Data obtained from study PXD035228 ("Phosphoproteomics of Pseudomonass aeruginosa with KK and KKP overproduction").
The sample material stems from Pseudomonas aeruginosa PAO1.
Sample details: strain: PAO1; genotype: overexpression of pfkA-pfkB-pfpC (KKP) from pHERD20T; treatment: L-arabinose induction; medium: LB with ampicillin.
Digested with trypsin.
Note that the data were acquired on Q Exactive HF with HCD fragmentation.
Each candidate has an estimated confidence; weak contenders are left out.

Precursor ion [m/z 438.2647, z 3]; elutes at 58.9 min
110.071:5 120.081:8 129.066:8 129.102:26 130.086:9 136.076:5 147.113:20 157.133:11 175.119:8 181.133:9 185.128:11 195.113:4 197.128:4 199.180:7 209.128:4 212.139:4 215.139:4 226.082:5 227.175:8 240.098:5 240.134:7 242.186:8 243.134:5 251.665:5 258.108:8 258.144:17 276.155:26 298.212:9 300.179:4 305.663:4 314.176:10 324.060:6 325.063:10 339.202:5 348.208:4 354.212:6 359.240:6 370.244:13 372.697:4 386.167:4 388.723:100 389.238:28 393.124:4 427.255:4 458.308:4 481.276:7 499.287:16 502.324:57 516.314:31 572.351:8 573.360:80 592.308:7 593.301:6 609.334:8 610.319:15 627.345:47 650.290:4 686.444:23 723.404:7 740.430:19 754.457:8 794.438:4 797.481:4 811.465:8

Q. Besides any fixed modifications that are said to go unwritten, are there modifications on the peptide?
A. The answer is no.

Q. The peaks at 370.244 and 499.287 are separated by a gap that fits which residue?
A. Gap 129.043: glutamate (E), residue mass 129.043.

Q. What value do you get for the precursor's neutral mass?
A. 1311.772 Da, i.e. (m/z − 1.00728) × 3.

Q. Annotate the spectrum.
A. 147.113: y1 | 276.155: y2 | 389.238: y3 | 502.324: y4 | 251.665: y4^2 | 573.360: y5 | 686.444: y6 | 242.186: b2 | 370.244: b3 | 499.287: b4 | 627.345: b5 | 314.176: b5^2 | 740.430: b6 | 811.465: b7 | 129.102: y1-H2O | 130.086: y1-NH3 | 258.144: y2-H2O | 797.481: y7-NH3 | 481.276: b4-H2O | 609.334: b5-H2O | 610.319: b5-NH3 | 305.663: b5-NH3^2 | 723.404: b6-NH3 | 794.438: b7-NH3 | 157.133: internal LA-CO | 185.128: internal LA | 199.180: internal LL-CO | 215.139: internal LE-CO | 227.175: internal LL | 240.098: internal QE-H2O | 243.134: internal LE | 258.108: internal QE | 298.212: internal LAL | 386.167: internal QEQ | 427.255: internal ALLE

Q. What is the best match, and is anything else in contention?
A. KLQEQLALLEK (prob. 99%)

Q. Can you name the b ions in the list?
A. b2, b3, b4, b5, b6 and b7.

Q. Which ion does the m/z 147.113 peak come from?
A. Ion: y1. m/z: 147.113. Corresponds to the last residue (K), charge 1+.

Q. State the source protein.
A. MvaT DNA-binding domain-containing protein (PA2667, Q9I0H1), residues 13 to 23.